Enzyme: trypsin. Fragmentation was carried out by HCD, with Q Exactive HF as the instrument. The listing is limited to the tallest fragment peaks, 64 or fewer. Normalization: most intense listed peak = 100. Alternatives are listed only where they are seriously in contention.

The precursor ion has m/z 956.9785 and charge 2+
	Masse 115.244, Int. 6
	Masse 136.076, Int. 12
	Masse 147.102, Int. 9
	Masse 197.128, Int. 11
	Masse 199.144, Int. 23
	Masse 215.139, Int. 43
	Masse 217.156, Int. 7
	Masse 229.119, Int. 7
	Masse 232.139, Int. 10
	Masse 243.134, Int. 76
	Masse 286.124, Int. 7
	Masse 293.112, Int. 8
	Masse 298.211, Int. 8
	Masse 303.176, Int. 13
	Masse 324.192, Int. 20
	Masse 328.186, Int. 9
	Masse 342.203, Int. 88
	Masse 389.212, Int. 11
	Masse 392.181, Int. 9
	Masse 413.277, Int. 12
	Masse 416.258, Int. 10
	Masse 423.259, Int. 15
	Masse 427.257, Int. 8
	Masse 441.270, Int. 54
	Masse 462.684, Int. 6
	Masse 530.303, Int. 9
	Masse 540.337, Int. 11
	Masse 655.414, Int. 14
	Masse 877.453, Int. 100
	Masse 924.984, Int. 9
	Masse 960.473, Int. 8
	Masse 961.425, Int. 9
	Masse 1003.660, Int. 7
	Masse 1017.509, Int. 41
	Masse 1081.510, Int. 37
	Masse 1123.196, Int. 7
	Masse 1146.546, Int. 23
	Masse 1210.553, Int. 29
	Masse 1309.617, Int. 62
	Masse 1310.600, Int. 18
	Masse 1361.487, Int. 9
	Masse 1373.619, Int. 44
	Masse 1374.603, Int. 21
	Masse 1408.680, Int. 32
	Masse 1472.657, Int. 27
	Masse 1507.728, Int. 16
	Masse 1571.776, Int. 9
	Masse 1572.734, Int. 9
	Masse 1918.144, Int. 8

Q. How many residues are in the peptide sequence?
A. Number of residues: 18.

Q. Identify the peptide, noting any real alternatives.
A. EIVVVYEGM(ox)PSYGGLAGR
Estimated confidence: 0.99

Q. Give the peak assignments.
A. 232.139 y(2) +GR, 303.176 y(3) +A, 416.258 y(4) +L, 530.303 y(6) +GG, 877.453 y(9) +PSY, 1081.510 y(11) +GM(ox), 1210.553 y(12) +E, 1373.619 y(13) +Y, 1472.657 y(14) +V, 1571.776 y(15) +V, 243.134 b(2) +EI, 342.203 b(3) +V, 441.270 b(4) +V, 540.337 b(5) +V, 1017.509 y(11)-CH4SO, 1146.546 y(12)-CH4SO, 1309.617 y(13)-CH4SO, 1408.680 y(14)-CH4SO, 324.192 b(3)-H2O, 423.259 b(4)-H2O, 215.139 a(2), 413.277 a(4), 199.144 internal VV, 293.112 internal YE, 298.211 internal VVV, 392.181 internal VYE, 136.076 Y immonium

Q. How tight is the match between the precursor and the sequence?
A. The m/z should be 956.9773 in theory, so the error is +1.3 ppm.

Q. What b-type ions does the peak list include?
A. b2, b3, b4 and b5.

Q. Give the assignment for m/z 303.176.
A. The annotation at m/z 303.176 is y(3), which stands for the last 3 residues (AGR), charge 1+.